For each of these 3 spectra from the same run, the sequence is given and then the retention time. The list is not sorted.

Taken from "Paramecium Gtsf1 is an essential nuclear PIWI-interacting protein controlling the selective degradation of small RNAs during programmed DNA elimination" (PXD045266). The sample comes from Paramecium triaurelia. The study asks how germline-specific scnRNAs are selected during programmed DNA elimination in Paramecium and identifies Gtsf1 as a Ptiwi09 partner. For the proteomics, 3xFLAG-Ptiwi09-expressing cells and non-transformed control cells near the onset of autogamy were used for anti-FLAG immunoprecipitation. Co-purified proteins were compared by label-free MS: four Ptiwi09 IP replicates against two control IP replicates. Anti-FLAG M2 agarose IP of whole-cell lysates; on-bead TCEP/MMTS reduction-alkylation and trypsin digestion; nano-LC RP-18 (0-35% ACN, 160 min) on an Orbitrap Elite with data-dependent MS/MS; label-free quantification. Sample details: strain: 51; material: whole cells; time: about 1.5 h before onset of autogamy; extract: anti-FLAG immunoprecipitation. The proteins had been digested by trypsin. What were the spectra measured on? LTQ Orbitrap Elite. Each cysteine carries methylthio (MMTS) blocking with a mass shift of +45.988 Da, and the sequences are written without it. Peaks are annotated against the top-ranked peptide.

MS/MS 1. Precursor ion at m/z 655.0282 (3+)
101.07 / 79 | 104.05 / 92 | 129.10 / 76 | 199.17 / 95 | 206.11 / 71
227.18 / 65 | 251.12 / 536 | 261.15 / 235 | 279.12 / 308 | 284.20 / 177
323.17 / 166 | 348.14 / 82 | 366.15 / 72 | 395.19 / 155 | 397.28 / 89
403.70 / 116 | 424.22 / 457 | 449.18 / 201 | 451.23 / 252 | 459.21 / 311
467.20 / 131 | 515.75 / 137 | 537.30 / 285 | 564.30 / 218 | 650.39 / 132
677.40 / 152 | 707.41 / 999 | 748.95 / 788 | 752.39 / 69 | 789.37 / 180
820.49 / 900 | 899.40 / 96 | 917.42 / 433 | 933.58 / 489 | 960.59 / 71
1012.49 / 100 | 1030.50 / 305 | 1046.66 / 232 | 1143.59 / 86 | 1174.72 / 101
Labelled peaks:
261.15 → y2 +NK
424.22 → y3 +Y
537.30 → y4 +I
650.39 → y5 +I
707.41 → y6 +G
820.49 → y7 +L
933.58 → y8 +I
1046.66 → y9 +L
1174.72 → y10 +Q
748.95 → y13²⁺ +PPQ
279.12 → b2 +MF
366.15 → b3 +S
917.42 → b8
1030.50 → b9 +L
1143.59 → b10 +I
129.10 → y1-H2O
348.14 → b3-H2O
449.18 → b4-H2O
899.40 → b8-H2O
1012.49 → b9-H2O
251.12 → a2
227.18 → LI internal
284.20 → ILG internal
323.17 → PPQ internal
397.28 → LILG internal
451.23 → PPQQ internal
677.40 → PPQQLI internal
101.07 → imm. Q
104.05 → imm. M
Peptide matches:
- MFSTPPQQLILGIIYNK [99%]
Eluted at 143.3 min

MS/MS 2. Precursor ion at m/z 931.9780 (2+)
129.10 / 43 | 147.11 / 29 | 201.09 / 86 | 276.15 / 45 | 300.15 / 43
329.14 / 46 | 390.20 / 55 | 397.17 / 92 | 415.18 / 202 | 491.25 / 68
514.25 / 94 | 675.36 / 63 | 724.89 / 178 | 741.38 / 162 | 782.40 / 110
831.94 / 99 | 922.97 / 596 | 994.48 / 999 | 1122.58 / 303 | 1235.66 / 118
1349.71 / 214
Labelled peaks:
147.11 → y1 +K
276.15 → y2 +E
390.20 → y3 +N
491.25 → y4 +T
994.48 → y9
1122.58 → y10 +K
1235.66 → y11 +L
1349.71 → y12 +N
675.36 → y12²⁺
724.89 → y13²⁺ +V
782.40 → y14²⁺ +D
831.94 → y15²⁺ +V
201.09 → b2 +EA
300.15 → b3 +V
415.18 → b4 +D
514.25 → b5 +V
741.38 → b7 +NL
129.10 → y1-H2O
397.17 → b4-H2O
922.97 → precursor-H2O²⁺
329.14 → DVN internal
Peptide matches:
- EAVDVNLKPASTFTNEK [99%]
Eluted at 69.4 min

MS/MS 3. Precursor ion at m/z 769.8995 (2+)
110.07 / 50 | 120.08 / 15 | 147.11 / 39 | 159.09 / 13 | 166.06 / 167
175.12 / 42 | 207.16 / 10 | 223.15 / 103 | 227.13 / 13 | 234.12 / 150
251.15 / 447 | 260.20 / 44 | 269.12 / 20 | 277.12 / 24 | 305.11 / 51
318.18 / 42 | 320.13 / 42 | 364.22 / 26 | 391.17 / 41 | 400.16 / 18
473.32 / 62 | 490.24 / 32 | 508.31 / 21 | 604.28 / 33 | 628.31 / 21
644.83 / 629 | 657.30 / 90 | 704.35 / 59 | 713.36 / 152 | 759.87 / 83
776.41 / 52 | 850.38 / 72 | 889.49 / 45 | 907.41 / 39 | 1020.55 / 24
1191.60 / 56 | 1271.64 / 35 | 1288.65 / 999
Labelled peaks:
776.41 → y7
889.49 → y8 +L
1191.60 → y11 +GNM
1288.65 → y12 +P
644.83 → y12²⁺
713.36 → y13²⁺ +H
251.15 → b2 +IH
704.35 → b13²⁺
1271.64 → y12-NH3
223.15 → a2
269.12 → PGN internal
110.07 → imm. H
Peptide matches:
- IHPGNMLM(+15.99)GNGLRL [99%]
Eluted at 54.9 min